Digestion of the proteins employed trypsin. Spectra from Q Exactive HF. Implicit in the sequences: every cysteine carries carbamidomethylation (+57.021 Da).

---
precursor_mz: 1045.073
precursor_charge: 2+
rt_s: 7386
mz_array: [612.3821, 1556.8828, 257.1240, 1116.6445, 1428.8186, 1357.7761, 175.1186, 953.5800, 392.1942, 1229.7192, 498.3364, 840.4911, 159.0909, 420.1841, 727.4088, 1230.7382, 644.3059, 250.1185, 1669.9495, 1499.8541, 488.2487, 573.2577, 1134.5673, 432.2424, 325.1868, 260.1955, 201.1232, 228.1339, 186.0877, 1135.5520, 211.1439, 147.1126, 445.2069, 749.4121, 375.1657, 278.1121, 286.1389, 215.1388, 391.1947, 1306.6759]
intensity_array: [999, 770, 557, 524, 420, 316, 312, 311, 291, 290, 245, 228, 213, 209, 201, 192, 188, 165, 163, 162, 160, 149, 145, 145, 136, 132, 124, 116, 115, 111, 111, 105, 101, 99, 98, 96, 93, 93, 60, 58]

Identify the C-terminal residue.
R, that is, arginine.

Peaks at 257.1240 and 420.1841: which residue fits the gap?
The gap amounts to 163.0601; the matching residue is tyrosine (Y) at residue mass 163.0633.

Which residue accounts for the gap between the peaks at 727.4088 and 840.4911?
The step is 113.0823; leucine or isoleucine (L/I) has residue mass 113.0841 and matches it.

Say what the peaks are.
  175.1186 y(1)
  186.0877 int. AN
  211.1439 int. PL
  250.1185 int. NY-CO
  257.1240 b(3)
  278.1121 int. NY
  325.1868 int. NPL
  391.1947 int. NYL
  392.1942 a(4)
  420.1841 b(4)
  498.3364 y(4)
  573.2577 b(6)-NH3
  612.3821 y(5)
  644.3059 b(7)-NH3
  727.4088 y(6)
  840.4911 y(7)
  953.5800 y(8)
  1116.6445 y(9)
  1229.7192 y(10)
  1357.7761 y(11)
  1428.8186 y(12)
  1499.8541 y(13)
  1556.8828 y(14)
  1669.9495 y(15)

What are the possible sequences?
AANYLGAAQLYLLDNPLLR
ID confidence: secure, 99%